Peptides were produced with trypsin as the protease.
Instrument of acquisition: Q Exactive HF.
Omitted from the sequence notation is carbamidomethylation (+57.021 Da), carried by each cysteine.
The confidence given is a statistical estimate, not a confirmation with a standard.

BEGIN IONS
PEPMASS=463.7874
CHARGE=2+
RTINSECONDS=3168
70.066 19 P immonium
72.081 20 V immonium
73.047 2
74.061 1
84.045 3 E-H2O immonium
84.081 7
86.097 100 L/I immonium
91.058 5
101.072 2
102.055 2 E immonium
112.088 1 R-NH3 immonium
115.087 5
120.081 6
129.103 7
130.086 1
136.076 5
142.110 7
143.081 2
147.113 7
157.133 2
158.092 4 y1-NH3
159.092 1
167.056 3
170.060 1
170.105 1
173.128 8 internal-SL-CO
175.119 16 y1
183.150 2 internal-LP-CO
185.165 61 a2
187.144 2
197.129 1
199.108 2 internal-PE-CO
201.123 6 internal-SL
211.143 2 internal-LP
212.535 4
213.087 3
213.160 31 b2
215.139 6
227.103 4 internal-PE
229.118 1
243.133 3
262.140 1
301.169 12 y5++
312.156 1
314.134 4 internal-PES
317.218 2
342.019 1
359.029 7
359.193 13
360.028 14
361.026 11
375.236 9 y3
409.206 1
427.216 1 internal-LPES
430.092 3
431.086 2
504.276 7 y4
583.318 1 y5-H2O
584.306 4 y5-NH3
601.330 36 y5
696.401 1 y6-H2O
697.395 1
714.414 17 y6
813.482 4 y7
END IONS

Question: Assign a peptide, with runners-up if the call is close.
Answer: IVLPESLR
Match probability: 99%
Runners-up: none

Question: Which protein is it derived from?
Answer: Transcriptional regulator MraZ (mraZ, A0A1I7MU04, Hyphomicrobium facile), residues 99 to 106 (not unique: other genes encoding it, 1).

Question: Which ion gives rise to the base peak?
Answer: Ion L/I immonium is the peak at m/z 86.097: the immonium ion of leucine or isoleucine.

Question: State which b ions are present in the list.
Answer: b2.